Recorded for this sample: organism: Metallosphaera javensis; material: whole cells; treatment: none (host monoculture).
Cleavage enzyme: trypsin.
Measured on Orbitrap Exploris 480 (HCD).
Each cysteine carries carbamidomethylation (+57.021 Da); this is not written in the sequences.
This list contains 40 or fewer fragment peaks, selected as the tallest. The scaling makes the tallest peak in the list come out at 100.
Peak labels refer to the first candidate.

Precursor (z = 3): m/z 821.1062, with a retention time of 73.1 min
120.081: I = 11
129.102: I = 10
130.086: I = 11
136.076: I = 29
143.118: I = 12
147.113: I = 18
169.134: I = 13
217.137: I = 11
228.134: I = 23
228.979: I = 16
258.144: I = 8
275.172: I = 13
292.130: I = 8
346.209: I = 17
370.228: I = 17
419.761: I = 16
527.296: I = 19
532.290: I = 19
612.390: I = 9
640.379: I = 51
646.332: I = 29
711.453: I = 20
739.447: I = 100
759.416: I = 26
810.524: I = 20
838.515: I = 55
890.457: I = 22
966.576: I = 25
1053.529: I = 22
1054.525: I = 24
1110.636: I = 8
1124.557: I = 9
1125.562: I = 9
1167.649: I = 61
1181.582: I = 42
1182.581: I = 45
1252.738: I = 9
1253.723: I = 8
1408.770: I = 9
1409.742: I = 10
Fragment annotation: 147.11 -> y1 +K | 275.17 -> y2 +Q | 346.21 -> y3 +A | 532.29 -> y4 +W | 646.33 -> y5 +N | 759.42 -> y6 +L | 890.46 -> y7 +M | 1053.53 -> y8 +Y | 1124.56 -> y9 +A | 1181.58 -> y10 +G | 527.30 -> b5 | 640.38 -> b6 +L | 739.45 -> b7 +V | 370.23 -> b7^2 | 838.52 -> b8 +V | 419.76 -> b8^2 | 966.58 -> b9 +Q | 1110.64 -> b11 +SG | 1167.65 -> b12 +G | 129.10 -> y1-H2O | 130.09 -> y1-NH3 | 258.14 -> y2-NH3 | 711.45 -> a7 | 810.52 -> a8 | 228.13 -> VQ internal | 292.13 -> GAY internal | 136.08 -> imm Y | 1054.53 -> y8 13C | 1125.56 -> y9 13C | 1182.58 -> y10 13C
Putative peptide: RGEIALVVQSGGIGAYMLNWAQK (prob. 99%)
Mods: none
Molecular formula: C110H177N31O31S
Theoretical neutral mass: 2460.2947 Da
Mass error: +0.8 ppm
Share of listed intensity explained: 88%
Bonds covered: 17 of 22
Order taken from the database: R1-A5, S10-G11